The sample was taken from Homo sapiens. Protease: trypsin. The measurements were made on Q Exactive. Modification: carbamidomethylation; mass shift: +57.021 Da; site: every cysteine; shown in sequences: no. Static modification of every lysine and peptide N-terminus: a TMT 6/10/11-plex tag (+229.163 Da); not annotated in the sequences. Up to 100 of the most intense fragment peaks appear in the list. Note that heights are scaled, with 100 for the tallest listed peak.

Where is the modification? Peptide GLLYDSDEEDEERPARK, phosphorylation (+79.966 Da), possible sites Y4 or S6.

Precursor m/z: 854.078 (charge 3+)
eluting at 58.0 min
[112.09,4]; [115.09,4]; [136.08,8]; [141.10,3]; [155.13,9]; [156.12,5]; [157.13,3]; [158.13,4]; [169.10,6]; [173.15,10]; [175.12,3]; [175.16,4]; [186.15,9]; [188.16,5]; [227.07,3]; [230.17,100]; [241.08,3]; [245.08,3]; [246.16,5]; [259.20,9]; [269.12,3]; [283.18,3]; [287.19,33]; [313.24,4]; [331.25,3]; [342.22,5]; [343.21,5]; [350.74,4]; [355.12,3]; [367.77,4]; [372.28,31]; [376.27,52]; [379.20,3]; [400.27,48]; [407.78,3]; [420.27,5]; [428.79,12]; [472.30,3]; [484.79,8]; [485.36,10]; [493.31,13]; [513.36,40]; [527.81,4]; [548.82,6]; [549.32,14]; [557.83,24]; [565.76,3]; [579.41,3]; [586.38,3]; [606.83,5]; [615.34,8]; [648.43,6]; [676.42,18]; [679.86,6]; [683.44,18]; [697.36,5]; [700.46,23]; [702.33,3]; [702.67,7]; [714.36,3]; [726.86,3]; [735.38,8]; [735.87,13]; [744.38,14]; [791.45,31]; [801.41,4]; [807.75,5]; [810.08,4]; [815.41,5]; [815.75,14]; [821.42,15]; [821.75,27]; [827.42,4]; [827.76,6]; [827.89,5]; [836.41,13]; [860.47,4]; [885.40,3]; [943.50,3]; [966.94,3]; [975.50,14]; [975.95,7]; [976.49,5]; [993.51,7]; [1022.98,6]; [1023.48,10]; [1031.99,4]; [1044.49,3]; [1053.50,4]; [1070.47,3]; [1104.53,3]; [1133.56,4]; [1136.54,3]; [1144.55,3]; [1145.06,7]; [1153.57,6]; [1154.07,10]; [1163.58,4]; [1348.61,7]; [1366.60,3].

The evidence from b4 at 676.42, b5 at 791.45 and y12^2 at 885.40 fits S6 and not Y4. The peptide is GLLYDS[Phospho]DEEDEERPARK, with the modification on S6.

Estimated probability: 0.90
Ions assigned: 112.09 immonium R-NH3; 136.08 immonium Y; 141.10 internal PA-CO; 169.10 internal PA; 227.07 internal DE-H2O; 230.17 tag ion; 245.08 internal DE; 259.20 a1; 287.19 b1; 342.22 y4-NH3^2; 350.74 y4^2; 372.28 a2; 376.27 y1; 400.27 b2; 420.27 y5-NH3^2; 428.79 y5^2; 484.79 y6-NH3^2; 485.36 a3; 493.31 y6^2; 513.36 b3; 548.82 y7-H2O^2; 549.32 y7-NH3^2; 557.83 y7^2; 586.38 y3-NH3; 606.83 y8-NH3^2; 615.34 y8^2; 648.43 a4; 676.42 b4; 679.86 y9^2; 683.44 y4-NH3; 700.46 y4; 735.38 y10-H2O^2; 735.87 y10-NH3^2; 744.38 y10^2; 791.45 b5; 821.42 p-H3PO4^3; 821.75 p-H3PO4^3 isotope; 836.41 y12-H3PO4^2; 860.47 b6-H3PO4; 885.40 y12^2; 975.50 b7-H3PO4; 1031.99 y15-H3PO4^2; 1104.53 b8-H3PO4; 1348.61 b10-H3PO4